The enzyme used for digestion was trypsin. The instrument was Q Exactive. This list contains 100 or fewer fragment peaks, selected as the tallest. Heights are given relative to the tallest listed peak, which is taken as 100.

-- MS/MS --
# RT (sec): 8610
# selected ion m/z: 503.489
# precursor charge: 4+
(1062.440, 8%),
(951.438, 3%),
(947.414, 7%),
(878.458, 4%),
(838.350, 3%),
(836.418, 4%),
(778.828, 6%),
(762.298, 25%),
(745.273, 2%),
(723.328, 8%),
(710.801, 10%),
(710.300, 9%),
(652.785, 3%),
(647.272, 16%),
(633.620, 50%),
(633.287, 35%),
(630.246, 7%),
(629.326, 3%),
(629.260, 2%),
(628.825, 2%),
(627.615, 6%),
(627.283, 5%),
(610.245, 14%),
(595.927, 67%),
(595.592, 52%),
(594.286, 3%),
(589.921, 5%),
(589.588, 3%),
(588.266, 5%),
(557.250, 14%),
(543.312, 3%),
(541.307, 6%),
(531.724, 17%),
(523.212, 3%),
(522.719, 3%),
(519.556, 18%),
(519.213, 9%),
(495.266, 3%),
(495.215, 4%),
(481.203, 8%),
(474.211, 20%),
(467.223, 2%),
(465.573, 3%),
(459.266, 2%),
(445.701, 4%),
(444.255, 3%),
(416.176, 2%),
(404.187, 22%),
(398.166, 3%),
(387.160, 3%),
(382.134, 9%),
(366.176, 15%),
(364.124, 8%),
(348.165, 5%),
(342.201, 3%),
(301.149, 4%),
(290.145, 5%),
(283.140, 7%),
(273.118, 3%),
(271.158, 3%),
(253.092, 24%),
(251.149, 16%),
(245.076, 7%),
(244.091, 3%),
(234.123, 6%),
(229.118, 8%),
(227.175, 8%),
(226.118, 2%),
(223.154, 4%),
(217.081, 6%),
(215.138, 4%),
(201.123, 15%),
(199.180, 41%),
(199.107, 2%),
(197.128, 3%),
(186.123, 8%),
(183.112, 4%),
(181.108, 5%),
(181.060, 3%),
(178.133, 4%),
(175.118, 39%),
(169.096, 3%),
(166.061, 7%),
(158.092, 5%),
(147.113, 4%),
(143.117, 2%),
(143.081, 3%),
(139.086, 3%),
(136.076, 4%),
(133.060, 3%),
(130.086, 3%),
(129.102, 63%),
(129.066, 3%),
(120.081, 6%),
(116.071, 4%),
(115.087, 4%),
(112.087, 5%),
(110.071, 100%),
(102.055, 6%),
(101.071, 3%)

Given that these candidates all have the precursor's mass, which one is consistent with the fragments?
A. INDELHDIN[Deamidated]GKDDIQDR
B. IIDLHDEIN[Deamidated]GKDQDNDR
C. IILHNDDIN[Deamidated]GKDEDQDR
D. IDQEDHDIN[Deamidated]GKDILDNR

B, peptide IIDLHDEIN[Deamidated]GKDQDNDR.

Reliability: confident, 99%
Labelled peaks:
| m/z | ion |
|---|---|
| 175.118 | y1 |
| 290.145 | y2 |
| 404.187 | y3 |
| 519.213 | y4 |
| 647.272 | y5 |
| 762.298 | y6 |
| 445.701 | y7^2+ |
| 947.414 | y8 |
| 474.211 | y8^2+ |
| 1062.440 | y9 |
| 531.724 | y9^2+ |
| 588.266 | y10^2+ |
| 652.785 | y11^2+ |
| 710.300 | y12^2+ |
| 778.828 | y13^2+ |
| 519.556 | y13^3+ |
| 557.250 | y14^3+ |
| 595.592 | y15^3+ |
| 633.287 | y16^3+ |
| 227.175 | b2 |
| 342.201 | b3 |
| 836.418 | b7 |
| 158.092 | y1-17 |
| 273.118 | y2-17 |
| 387.160 | y3-17 |
| 629.260 | y5-18 |
| 630.246 | y5-17 |
| 745.273 | y6-17 |
| 522.719 | y9-18^2+ |
| 523.212 | y9-17^2+ |
| 199.180 | a2 |
| 186.123 | int GK |
| 201.123 | int ID-28 |
| 217.081 | int DE-28 |
| 223.154 | int LH-28 |
| 229.118 | int ID |
| 244.091 | int DQ |
| 245.076 | int DE |
| 251.149 | int LH |
| 253.092 | int HD |
| 301.149 | int N[Deamidated]GK |
| 364.124 | int HDE-18 |
| 366.176 | int DLH |
| 382.134 | int HDE |
| 416.176 | int N[Deamidated]GKD |
| 481.203 | int DLHD |
| 495.215 | int LHDE |
| 101.071 | imm. Q |
| 102.055 | imm. E |
| 110.071 | imm. H |
| 112.087 | imm. R-17 |
| 595.927 | y15^3+ 13C |
| 633.620 | y16^3+ 13C |
| 710.801 | y12^2+ 13C |